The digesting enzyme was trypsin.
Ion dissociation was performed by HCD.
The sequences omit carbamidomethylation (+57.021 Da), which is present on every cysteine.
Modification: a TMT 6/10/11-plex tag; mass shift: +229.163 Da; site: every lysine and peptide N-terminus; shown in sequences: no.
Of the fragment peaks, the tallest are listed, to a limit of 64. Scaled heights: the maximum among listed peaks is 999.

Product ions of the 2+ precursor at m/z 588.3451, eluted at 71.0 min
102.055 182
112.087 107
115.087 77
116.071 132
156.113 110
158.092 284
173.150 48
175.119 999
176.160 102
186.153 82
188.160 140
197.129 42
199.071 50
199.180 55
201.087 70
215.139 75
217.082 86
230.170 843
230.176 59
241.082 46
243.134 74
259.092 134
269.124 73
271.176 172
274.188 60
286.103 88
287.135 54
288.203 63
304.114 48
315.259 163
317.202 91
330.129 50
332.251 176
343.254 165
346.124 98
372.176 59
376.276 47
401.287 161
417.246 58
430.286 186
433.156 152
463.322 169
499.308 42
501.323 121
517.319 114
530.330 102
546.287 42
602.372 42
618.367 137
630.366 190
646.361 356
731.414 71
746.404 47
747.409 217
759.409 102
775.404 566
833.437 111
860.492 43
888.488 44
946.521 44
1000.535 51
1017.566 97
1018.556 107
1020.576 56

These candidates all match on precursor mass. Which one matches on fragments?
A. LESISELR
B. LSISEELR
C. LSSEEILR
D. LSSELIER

Answer: C (LSSEEILR). Looking at matched b and y ions, we get 6 for A, 9 for B, 12 for C and 9 for D.

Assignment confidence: 0.99
Annotation: 175.119: y1 | 230.170: whole tag | 775.404: b5 | 646.361: b4 | 158.092: y1-NH3 | 747.409: a5 | 430.286: b2 | 102.055: imm. E | 271.176: y2-NH3 | 343.254: b1 | 315.259: a1 | 401.287: y3 | 433.156: int. SSEE | 618.367: a4 | 259.092: int. EE | 517.319: b3 | 833.437: y7 | 112.087: imm. R-NH3 | 530.330: y4 | 346.124: int. SEE | 286.103: int. SSE-H2O | 217.082: int. SE | 215.139: int. EI-CO | 243.134: int. EI | 288.203: y2 | 372.176: int. EEI | 199.071: int. SE-H2O | 304.114: int. SSE | 746.404: y6 | 241.082: int. EE-H2O | 888.488: b6 | 860.492: a6 | 499.308: b3-H2O